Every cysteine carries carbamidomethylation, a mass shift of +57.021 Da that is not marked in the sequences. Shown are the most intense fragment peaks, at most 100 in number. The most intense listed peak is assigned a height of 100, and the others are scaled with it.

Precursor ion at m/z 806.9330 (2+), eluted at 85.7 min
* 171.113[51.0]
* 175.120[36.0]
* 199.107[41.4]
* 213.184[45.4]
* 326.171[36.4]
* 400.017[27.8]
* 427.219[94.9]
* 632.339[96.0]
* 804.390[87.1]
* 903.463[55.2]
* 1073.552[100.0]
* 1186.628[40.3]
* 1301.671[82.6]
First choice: TPIDLGLVGDVGETAR (confidence 99%)
PTMs: none
Elemental formula: C69H117N19O25
Calculated monoisotopic mass: 1611.8468 Da
Cleavages seen: 8 of 15
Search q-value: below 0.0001
Stretches of unproven order: T1-P2, G6-L7, G9-D10, V11-A15
What each peak is:
171.11	a2
175.12	y1
199.11	b2
326.17	int. PID
427.22	b4
632.34	y6
804.39	y8
903.46	y9
1073.55	y11
1186.63	y12
1301.67	y13

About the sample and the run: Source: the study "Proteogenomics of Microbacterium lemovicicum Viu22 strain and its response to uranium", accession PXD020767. Derived from Microbacterium sp. LEw-1055. Conditions of this sample: strain: Viu22. Protease for the digest: trypsin. Data were collected on Q Exactive HF.